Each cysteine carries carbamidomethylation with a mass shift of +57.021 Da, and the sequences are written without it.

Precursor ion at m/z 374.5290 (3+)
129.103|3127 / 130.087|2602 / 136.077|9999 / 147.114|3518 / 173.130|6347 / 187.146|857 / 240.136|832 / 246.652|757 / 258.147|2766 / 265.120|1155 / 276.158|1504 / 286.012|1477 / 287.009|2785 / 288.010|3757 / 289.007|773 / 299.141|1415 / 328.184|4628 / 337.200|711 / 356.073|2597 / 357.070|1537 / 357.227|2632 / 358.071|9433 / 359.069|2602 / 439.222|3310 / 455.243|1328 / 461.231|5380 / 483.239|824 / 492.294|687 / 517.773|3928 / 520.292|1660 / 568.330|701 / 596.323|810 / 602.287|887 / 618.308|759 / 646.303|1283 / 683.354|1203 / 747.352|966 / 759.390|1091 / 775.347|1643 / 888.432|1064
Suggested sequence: SLRYYYEK
Conf.: almost certain
Formula: C53H76N12O15
Monoisotopic mass: 1120.5553 Da
Explained intensity: 55%
Order not shown by the fragments: none
Fragment annotation:
  129.103 y_1-H2O
  130.087 y_1-NH3
  136.077 imm. Y
  147.114 y_1
  173.130 a_2
  258.147 y_2-H2O
  276.158 y_2
  357.227 b_3
  439.222 y_3
  461.231 y_6²⁺
  483.239 int. RYY
  492.294 a_4
  517.773 y_7²⁺
  520.292 b_4
  596.323 int. LRYY
  602.287 y_4
  646.303 int. RYYY
  683.354 b_5

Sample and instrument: Origin (species): Homo sapiens. Enzyme used for proteolysis: trypsin. The experiment used HCD for fragmentation.